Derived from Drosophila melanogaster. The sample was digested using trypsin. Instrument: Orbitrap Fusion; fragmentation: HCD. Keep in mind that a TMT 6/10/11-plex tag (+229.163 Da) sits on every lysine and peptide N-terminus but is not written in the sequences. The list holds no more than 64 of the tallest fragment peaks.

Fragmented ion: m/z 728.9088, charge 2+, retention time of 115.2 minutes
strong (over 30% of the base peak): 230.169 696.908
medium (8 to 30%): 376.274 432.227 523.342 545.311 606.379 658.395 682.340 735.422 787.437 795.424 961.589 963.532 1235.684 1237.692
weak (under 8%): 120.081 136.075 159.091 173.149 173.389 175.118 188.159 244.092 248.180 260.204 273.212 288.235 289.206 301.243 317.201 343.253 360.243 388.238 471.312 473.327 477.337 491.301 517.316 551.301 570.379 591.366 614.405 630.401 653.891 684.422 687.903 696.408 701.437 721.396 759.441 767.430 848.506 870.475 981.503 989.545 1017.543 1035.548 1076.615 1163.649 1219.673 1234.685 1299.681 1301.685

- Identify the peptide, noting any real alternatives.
  SDLLEM[+15.9949]FK
Posterior probability: 0.99

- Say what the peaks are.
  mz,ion
120.081,immonium F
230.169,whole tag
289.206,a1
317.201,b1
376.274,y1
432.227,b2
517.316,a3
523.342,y2
545.311,b3
606.379,y3-CH4SO
630.401,a4
658.395,b4
696.908,precursor-CH4SO++
735.422,y4-CH4SO
759.441,a5
787.437,b5
848.506,y5-CH4SO
870.475,b6-CH4SO
961.589,y6-CH4SO
1017.543,b7-CH4SO
1076.615,y7-CH4SO

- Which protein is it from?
  threonine--tRNA ligase (ThrRS, Q8MRL7), residues 250 to 257.